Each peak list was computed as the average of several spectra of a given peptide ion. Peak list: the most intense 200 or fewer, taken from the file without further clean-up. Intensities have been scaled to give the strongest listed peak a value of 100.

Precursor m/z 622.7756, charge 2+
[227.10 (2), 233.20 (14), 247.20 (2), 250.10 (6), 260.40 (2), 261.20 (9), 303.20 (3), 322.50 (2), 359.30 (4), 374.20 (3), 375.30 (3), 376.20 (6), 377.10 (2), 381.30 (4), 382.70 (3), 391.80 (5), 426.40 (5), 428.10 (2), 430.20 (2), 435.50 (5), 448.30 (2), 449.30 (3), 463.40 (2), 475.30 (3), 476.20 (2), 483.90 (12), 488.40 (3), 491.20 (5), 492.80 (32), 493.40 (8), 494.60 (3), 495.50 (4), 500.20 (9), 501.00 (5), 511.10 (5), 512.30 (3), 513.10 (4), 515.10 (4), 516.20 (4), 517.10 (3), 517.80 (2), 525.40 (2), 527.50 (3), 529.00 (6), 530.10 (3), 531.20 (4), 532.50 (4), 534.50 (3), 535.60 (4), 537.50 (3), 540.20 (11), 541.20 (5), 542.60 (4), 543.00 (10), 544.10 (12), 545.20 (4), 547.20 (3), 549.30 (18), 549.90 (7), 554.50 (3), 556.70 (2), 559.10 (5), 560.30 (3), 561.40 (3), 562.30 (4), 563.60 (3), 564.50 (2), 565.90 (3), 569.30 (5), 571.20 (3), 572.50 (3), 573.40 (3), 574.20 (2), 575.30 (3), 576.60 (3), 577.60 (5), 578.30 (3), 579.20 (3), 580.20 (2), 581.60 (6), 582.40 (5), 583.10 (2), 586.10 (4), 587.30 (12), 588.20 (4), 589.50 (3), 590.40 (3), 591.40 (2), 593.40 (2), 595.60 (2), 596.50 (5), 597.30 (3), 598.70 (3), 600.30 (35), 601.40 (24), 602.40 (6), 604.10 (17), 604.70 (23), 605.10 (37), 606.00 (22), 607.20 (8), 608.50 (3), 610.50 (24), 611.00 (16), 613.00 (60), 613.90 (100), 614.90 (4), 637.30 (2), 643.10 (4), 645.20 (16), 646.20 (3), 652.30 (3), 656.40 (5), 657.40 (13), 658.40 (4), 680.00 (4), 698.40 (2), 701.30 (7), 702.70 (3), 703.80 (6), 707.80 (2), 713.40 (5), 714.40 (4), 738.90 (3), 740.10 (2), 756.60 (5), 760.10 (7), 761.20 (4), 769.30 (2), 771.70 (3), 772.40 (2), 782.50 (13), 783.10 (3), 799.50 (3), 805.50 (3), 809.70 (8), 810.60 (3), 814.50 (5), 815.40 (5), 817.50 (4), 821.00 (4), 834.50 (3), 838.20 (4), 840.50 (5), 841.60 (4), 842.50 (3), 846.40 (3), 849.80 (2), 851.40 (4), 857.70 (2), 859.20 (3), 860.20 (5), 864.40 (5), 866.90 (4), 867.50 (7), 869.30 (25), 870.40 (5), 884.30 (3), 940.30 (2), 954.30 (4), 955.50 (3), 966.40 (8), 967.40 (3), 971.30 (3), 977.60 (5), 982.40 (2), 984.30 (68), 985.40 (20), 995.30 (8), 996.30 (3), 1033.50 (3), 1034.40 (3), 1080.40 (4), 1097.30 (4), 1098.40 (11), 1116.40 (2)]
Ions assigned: 250.10 -> y2, 544.10 -> y4, 645.20 -> y5, 869.30 -> y7, 984.30 -> y8, 492.80 -> y8++, 549.30 -> y9++, 261.20 -> b2, 376.20 -> b3, 600.30 -> b5, 701.30 -> b6, 864.40 -> b7, 1098.40 -> b9, 966.40 -> y8-H2O, 540.20 -> y9-H2O++, 233.20 -> a2, 613.90 -> prec-H2O++, 377.10 -> b3 M+1, 545.20 -> y4 M+1, 646.20 -> y5 M+1, 870.40 -> y7 M+1, 985.40 -> y8 M+1
First choice: FLDSHTYMCK
Est. probability: 99%
Intensity explained: 34% | Bonds covered: 8 of 9

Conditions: The sample originates from Rattus norvegicus. Ion dissociation was performed by CID. Fragment masses are of low resolution, good to about 0.5 m/z.